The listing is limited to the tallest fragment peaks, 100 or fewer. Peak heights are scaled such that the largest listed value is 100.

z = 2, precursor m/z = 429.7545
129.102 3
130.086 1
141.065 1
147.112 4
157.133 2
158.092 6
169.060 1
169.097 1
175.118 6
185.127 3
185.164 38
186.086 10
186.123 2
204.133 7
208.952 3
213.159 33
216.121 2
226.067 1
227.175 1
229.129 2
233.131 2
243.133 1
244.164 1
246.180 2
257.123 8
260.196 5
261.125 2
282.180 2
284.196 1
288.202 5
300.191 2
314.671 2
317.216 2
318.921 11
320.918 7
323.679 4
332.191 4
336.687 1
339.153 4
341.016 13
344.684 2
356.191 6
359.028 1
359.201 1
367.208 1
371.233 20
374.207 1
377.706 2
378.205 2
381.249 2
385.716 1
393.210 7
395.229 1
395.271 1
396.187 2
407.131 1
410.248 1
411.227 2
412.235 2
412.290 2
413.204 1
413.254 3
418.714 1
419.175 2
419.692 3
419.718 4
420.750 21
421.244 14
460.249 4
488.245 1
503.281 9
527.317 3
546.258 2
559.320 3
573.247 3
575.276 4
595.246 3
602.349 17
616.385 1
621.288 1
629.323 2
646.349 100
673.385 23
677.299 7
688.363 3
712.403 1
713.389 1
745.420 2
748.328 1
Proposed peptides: {"LVSVQGQK": "98%"}
Calculated monoisotopic mass: 857.4971 Da
Precursor mass error: -3.0 ppm
Share of listed intensity explained: 51%
Backbone bonds with an ion: 6 of 7
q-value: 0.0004
Measured neutral mass: 857.494 Da
Order not shown by the fragments: G6-Q7
Fragment assignments:
| m/z | ion |
|---|---|
| 129.102 | y1-H2O+ |
| 130.086 | y1-NH3+ |
| 147.112 | y1+ |
| 158.092 | int. QG-CO |
| 185.164 | a2+ |
| 186.086 | int. QG |
| 213.159 | b2+ |
| 282.180 | b3-H2O+ |
| 300.191 | b3+ |
| 314.671 | y6-H2O++ |
| 323.679 | y6++ |
| 332.191 | y3+ |
| 381.249 | b4-H2O+ |
| 420.750 | precursor-H2O++ |
| 421.244 | precursor-NH3++ |
| 460.249 | y4+ |
| 527.317 | b5+ |
| 559.320 | y5+ |
| 629.323 | y6-NH3+ |
| 646.349 | y6+ |
| 712.403 | b7+ |
| 745.420 | y7+ |

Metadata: Enzymatic digestion was performed using trypsin. Mass spectrometer: LTQ Orbitrap Velos. Fragmentation method: CID.